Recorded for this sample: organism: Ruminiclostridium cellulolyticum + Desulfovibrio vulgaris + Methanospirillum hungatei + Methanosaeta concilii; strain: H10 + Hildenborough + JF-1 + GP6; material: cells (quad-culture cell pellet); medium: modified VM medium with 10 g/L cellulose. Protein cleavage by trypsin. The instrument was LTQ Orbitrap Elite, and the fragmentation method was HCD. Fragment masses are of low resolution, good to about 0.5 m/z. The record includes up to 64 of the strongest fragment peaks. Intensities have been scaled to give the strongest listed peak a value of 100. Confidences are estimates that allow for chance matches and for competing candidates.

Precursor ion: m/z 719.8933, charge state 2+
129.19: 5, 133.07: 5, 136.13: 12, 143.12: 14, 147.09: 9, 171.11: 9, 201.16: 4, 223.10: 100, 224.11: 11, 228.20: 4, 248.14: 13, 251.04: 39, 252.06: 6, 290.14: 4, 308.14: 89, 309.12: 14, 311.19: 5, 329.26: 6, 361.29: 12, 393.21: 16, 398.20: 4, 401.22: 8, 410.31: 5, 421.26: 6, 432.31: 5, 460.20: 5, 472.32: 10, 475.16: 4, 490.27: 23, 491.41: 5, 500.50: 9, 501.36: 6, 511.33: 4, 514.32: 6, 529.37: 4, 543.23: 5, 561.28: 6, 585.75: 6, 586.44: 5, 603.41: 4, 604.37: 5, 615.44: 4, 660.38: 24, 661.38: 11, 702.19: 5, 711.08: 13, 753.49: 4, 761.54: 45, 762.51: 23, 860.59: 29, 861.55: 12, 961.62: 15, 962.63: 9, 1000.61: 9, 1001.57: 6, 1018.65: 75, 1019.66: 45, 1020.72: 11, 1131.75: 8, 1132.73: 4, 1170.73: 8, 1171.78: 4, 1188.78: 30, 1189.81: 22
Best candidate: SYGLGTVTGIEITK
Confidence: confident
Modified residues: none; Molecular formula: C64H107N15O22; Calculated monoisotopic mass: 1437.7715 Da; Error: +0.4 ppm; Explained intensity: 79%; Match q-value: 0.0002; From protein: SpoIID/LytB domain protein (Ccel_0527, B8I6L7); Protein positions: 388-401; Taxon: Ruminiclostridium cellulolyticum; Observed mass: 1437.772 Da; Order taken from the database: S1-Y2, T8-G9
Fragment ions:
129.19: 5 (y1-H2O), 133.07: 5 (unassigned), 136.13: 12 (immonium Y), 143.12: 14 (unassigned), 147.09: 9 (y1), 171.11: 9 (unassigned), 201.16: 4 (unassigned), 223.10: 100 (a2), 224.11: 11 (unassigned), 228.20: 4 (unassigned), 248.14: 13 (y2), 251.04: 39 (b2), 252.06: 6 (unassigned), 290.14: 4 (b3-H2O), 308.14: 89 (b3), 309.12: 14 (unassigned), 311.19: 5 (unassigned), 329.26: 6 (unassigned), 361.29: 12 (y3), 393.21: 16 (a4), 398.20: 4 (unassigned), 401.22: 8 (unassigned), 410.31: 5 (unassigned), 421.26: 6 (b4), 432.31: 5 (unassigned), 460.20: 5 (b5-H2O), 472.32: 10 (y4-H2O or y9-H2O++), 475.16: 4 (unassigned), 490.27: 23 (y4), 491.41: 5 (y4 isotope), 500.50: 9 (unassigned), 501.36: 6 (unassigned), 511.33: 4 (unassigned), 514.32: 6 (unassigned), 529.37: 4 (unassigned), 543.23: 5 (unassigned), 561.28: 6 (b6-H2O), 585.75: 6 (unassigned), 586.44: 5 (unassigned), 603.41: 4 (y5), 604.37: 5 (unassigned), 615.44: 4 (unassigned), 660.38: 24 (y6 or b7-H2O), 661.38: 11 (unassigned), 702.19: 5 (unassigned), 711.08: 13 (parent-H2O++), 753.49: 4 (unassigned), 761.54: 45 (y7), 762.51: 23 (y7 isotope), 860.59: 29 (y8), 861.55: 12 (y8 isotope), 961.62: 15 (y9), 962.63: 9 (y9 isotope), 1000.61: 9 (y10-H2O), 1001.57: 6 (unassigned), 1018.65: 75 (y10), 1019.66: 45 (y10 isotope), 1020.72: 11 (unassigned), 1131.75: 8 (y11), 1132.73: 4 (y11 isotope), 1170.73: 8 (y12-H2O), 1171.78: 4 (unassigned), 1188.78: 30 (y12), 1189.81: 22 (y12 isotope)